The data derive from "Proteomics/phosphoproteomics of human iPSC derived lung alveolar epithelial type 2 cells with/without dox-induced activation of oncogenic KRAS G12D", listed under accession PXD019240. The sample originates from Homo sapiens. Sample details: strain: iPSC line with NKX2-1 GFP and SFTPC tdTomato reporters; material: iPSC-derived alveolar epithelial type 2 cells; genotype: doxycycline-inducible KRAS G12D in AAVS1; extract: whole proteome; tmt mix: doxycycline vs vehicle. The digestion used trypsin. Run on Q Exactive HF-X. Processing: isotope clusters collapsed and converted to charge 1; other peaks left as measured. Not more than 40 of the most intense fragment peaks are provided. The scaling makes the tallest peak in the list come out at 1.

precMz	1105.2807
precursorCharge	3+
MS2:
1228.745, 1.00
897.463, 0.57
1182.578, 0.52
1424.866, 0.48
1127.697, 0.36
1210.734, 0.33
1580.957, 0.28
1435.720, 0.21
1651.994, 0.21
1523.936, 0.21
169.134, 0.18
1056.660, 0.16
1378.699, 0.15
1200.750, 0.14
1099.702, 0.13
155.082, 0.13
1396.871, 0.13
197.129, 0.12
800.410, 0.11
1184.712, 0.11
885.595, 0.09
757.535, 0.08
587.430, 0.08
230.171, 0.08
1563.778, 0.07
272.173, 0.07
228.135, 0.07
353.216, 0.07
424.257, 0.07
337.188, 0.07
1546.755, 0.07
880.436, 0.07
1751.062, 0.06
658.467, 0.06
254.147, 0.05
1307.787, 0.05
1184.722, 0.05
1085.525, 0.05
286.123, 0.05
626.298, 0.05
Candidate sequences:
1) [TMT6plex]-K[TMT6plex]AVQGGGATPVVGAVQGPVPGMPPMTQAPR [confident]
PTMs: a TMT 6/10/11-plex tag on the N-terminus and a TMT 6/10/11-plex tag on K1 | Monoisotopic mass: 3312.8205 Da | Error: -0.1 ppm | Source protein: U1 small nuclear ribonucleoprotein A (SNRPA, P09012) | Organism: Homo sapiens | Measured neutral mass: 3312.820 Da | Order not fixed by the main ion series: P10-V11, P18-V19, G21-M22, P24-A28, P29-R30
Fragment matches: 155.082 [GP internal]; 169.134 [PV-CO internal]; 197.129 [PV internal]; 228.135 [VQ internal]; 230.171 [cleaved tag]; 272.173 [y2]; 286.123 [PGM internal]; 424.257 [PVVGA internal]; 587.430 [b1]; 626.298 [PPMTQA internal]; 658.467 [b2]; 757.535 [b3]; 800.410 [y7]; 880.436 [y8-NH3]; 885.595 [b4]; 897.463 [y8]; 1056.660 [b7]; 1085.525 [y10]; 1099.702 [a8]; 1127.697 [b8]; 1182.578 [y11]; 1200.750 [a9]; 1210.734 [b9-H2O]; 1228.745 [b9]; 1307.787 [b10-H2O]; 1378.699 [y13]; 1396.871 [a11]; 1424.866 [b11]; 1435.720 [y14]; 1523.936 [b12]; 1546.755 [y15-NH3]; 1563.778 [y15]; 1580.957 [b13]; 1651.994 [b14]; 1751.062 [b15]